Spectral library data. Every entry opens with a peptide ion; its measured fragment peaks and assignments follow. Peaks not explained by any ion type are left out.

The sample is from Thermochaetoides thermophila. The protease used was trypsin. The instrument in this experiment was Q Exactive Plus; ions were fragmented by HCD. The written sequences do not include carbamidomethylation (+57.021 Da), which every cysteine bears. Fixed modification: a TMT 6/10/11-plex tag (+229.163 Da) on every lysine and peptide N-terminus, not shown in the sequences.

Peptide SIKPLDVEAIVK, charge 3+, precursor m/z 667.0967
pic 230.1697 / 26 whole tag
pic 317.2010 / 6 b1
pic 376.2748 / 27 y1
pic 394.2747 / 18 b3^2+
pic 430.2852 / 5 b2
pic 475.3434 / 31 y2
pic 499.3437 / 9 b5^2+
pic 556.8568 / 100 b6^2+
pic 588.4274 / 16 y3
pic 606.3913 / 14 b7^2+
pic 659.4656 / 23 y4
pic 661.0942 / 9 prec-18^3+
pic 670.9120 / 38 b8^2+
pic 706.4307 / 39 b9^2+
pic 762.9740 / 16 b10^2+
pic 785.5042 / 4 y10^2+
pic 787.5469 / 5 b3
pic 788.5046 / 13 y5
pic 812.5062 / 4 b11^2+
pic 887.5759 / 25 y6
pic 1002.6028 / 4 y7
pic 1212.7393 / 7 y9
How sure: very strong, 99%

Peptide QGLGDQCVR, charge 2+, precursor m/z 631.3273
pic 133.0426 / 9 imm. C(cam)
pic 158.0919 / 16 y1-17
pic 175.1185 / 40 y1
pic 230.1696 / 54 whole tag
pic 257.1596 / 9 y2-17
pic 330.2331 / 16 a1
pic 358.2278 / 28 b1
pic 415.2498 / 13 b2
pic 528.3329 / 19 b3
pic 562.2751 / 100 y4
pic 585.3549 / 12 b4
pic 622.8138 / 23 prec-17^2+
pic 700.3813 / 93 b5
pic 734.3243 / 12 y6
pic 828.4393 / 28 b6
pic 904.4286 / 49 y8
pic 960.4726 / 11 a7
pic 988.4697 / 29 b7
How sure: very strong, 99%